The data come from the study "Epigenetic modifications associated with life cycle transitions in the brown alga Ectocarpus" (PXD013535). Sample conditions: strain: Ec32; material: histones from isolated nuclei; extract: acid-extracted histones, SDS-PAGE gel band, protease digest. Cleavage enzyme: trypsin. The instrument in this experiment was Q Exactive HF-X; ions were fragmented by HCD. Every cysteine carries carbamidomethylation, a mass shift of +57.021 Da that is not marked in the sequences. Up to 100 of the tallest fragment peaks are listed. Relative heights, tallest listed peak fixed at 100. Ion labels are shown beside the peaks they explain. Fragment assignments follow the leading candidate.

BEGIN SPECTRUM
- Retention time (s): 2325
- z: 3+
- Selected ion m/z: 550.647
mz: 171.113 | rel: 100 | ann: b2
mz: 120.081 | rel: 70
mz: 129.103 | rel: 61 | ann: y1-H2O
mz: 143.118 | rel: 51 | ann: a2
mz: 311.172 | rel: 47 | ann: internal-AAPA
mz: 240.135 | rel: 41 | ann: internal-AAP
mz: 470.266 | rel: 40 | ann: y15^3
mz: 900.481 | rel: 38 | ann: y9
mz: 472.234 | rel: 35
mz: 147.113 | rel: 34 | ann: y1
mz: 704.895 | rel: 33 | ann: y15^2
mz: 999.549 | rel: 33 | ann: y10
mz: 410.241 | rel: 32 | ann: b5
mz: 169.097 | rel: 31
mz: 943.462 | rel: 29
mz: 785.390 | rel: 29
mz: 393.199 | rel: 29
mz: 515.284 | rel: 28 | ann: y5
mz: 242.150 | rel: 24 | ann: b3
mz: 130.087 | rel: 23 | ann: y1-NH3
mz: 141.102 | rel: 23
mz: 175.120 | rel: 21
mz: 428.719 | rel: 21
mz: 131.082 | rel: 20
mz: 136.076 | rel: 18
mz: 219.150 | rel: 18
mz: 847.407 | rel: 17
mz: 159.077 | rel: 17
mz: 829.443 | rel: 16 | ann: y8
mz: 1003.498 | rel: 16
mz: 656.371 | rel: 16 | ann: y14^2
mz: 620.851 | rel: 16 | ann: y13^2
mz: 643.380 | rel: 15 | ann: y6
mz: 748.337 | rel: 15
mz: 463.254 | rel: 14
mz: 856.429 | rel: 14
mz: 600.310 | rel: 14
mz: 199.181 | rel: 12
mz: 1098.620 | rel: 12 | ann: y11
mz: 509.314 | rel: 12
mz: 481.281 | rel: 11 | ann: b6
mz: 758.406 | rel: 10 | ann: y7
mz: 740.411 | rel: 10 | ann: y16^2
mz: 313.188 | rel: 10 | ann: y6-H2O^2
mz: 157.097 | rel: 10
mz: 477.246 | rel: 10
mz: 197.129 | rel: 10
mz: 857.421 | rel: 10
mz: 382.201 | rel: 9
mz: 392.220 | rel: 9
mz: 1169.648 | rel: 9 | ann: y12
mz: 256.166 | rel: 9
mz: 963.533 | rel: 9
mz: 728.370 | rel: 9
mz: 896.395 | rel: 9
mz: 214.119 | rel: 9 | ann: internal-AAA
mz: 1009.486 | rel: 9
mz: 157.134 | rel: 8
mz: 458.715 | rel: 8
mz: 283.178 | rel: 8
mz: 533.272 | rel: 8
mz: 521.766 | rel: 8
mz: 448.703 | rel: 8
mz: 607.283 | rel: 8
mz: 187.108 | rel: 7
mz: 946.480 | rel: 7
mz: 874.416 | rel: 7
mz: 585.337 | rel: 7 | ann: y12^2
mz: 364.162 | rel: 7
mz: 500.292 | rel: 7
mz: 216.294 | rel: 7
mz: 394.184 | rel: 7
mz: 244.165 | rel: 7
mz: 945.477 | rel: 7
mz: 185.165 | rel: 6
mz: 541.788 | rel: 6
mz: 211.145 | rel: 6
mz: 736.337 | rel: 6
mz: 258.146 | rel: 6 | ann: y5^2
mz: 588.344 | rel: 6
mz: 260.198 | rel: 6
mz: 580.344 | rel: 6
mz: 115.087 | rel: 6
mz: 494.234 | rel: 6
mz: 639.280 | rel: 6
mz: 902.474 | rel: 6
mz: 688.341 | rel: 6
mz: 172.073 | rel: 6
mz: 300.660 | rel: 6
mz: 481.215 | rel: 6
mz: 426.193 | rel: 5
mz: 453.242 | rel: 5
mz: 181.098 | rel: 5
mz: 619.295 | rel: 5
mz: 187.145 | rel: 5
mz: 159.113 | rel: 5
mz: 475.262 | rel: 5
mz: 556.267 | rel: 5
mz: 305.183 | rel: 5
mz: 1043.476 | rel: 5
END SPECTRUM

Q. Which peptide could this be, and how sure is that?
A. VAAPAAAVVAADKPAAEK
Confidence in the match: 0.99
Another precursor seems to contribute: LPEHLTM(+15.99)GNFVSAGGAHASGTK, charge 4, m/z 550.27; its peaks: 211.15 -> b2; 305.18 -> y3; 463.25 -> y5; 477.25 -> b4; 600.31 -> y6; 728.37 -> y8; 785.39 -> y9; 856.43 -> y10; 943.46 -> y11; 1009.49 -> b9